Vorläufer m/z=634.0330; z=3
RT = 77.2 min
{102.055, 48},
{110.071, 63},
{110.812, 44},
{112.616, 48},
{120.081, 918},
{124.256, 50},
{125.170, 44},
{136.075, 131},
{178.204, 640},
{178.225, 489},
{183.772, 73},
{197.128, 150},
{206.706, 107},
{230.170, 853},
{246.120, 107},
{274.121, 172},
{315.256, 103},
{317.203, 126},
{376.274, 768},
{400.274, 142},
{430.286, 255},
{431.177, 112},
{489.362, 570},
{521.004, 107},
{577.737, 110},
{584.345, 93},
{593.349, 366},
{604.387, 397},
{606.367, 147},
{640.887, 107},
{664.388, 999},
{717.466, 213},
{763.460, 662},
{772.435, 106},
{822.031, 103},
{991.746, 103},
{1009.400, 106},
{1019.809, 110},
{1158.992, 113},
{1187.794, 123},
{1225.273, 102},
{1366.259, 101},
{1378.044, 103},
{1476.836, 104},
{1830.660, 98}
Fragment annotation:
  376.274 y1
  489.362 y2
  604.387 y3
  717.466 y4
  317.203 b1
  430.286 b2
  593.349 b3
  664.388 b4
  763.460 b5
  102.055 immonium E
  120.081 immonium F
  136.075 immonium Y
  230.170 cleaved tag
Peptide: [TMT6plex]-SIYAVFGSEIDLK[TMT6plex] (prob. 0.99)
Modifications: a TMT 6/10/11-plex tag on the N-terminus and a TMT 6/10/11-plex tag on K13 | Formula: C83[13C]8H144N16[15N]2O25 | Monoisotopic mass: 1899.0759 Da | Matched intensity: 60% | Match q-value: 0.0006 | From protein: Platelet glycoprotein 4 (Cd36, Q08857) | Organism: Mus musculus | Precursor neutral mass: 1899.077 Da | Residues the ladder does not order: F6-E9

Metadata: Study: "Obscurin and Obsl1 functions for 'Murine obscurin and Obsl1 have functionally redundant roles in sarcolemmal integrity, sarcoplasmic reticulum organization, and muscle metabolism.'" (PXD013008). Sample source (organism): Mus musculus. The study asks what unique and redundant roles obscurin and its homolog Obsl1 play in skeletal muscle, using obscurin knockout, muscle-specific Obsl1 knockout and double knockout mice. Tibialis anterior and soleus muscle proteomes were compared between control and knockout genotypes using isobaric labelling with all genotypes multiplexed in one set per muscle. The sample: run type: fraction series; material: soleus muscle. The proteins had been digested by trypsin. MS2 spectra: HCD, acquired on LTQ Orbitrap Elite.